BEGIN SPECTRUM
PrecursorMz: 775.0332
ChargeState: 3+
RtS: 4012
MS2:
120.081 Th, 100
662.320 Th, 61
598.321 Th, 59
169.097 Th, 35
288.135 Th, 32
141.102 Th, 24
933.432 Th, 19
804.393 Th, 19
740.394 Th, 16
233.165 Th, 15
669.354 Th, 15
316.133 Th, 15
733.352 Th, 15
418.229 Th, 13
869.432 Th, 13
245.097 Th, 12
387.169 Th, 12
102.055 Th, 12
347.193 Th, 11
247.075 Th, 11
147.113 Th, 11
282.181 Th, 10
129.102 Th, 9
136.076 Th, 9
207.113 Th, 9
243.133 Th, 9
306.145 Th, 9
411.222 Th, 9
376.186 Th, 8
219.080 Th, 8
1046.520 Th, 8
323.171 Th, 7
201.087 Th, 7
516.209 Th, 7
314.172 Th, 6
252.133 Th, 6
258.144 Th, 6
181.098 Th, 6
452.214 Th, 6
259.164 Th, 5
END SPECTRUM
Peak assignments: 147.113 = y1; 347.193 = y3; 418.229 = y4; 662.320 = y6; 733.352 = y7; 804.393 = y8; 933.432 = y9; 1046.520 = y10; 306.145 = b3; 129.102 = y1-H2O; 258.144 = y2-H2O; 598.321 = y6-CH4SO; 669.354 = y7-CH4SO; 740.394 = y8-CH4SO; 869.432 = y9-CH4SO; 288.135 = b3-H2O; 141.102 = PA-CO internal; 169.097 = PA internal; 201.087 = EA internal; 219.080 = M(+15.99)A internal; 243.133 = IE internal; 245.097 = PM(+15.99) internal; 247.075 = DM internal; 282.181 = PAI internal; 314.172 = AIE internal; 316.133 = APM(+15.99) internal; 376.186 = FID internal; 387.169 = AAPM(+15.99) internal; 411.222 = PAIE internal; 516.209 = PM(+15.99)AAE internal; 102.055 = immonium E; 120.081 = immonium F
Candidate: ASFIDMVDETPAIEAAPM(+15.99)AAEK (high, 90%)
Calculated monoisotopic mass: 2322.0760 Da | Intensity explained: 90% | Bond coverage: 9 of 21 | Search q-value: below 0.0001 | Residues the ladder does not order: A1-F3, I4-A12, P17-M18, A20-E21

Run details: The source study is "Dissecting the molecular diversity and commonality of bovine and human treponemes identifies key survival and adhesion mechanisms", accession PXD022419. Sample details: material: cell pellet. The digesting enzyme was trypsin. Spectrometer: Q Exactive.